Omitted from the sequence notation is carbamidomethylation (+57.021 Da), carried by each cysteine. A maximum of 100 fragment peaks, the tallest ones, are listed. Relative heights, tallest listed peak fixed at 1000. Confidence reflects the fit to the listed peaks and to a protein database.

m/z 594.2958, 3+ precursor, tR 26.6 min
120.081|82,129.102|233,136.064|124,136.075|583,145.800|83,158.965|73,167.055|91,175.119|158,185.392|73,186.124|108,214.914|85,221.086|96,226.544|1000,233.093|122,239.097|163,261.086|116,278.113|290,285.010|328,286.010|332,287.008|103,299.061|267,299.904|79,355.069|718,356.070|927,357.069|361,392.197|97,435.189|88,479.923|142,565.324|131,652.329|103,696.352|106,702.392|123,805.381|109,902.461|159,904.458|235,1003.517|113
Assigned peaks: 175.12 is y1 +R; 565.32 is y5; 702.39 is y6 +H; 902.46 is y8 +AE; 652.33 is y12²⁺; 278.11 is b2 +YN; 261.09 is b2-NH3; 136.08 is Imm-Y
Peptide call: YNLSSSNLAEHGVHPR [0.90]
PTMs: none
Calculated monoisotopic mass: 1779.8652 Da
Error: +0.2 ppm
Intensity explained: 21%
Backbone bonds with an ion: 6 of 15
Source protein: Mannosyltransferase (FOMPIDRAFT_126239, S8FEI1)

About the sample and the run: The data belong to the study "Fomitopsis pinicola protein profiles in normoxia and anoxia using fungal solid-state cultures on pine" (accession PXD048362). Sample origin: Fomitopsis pinicola. The protease used was trypsin. Instrument of acquisition: Orbitrap Exploris 480.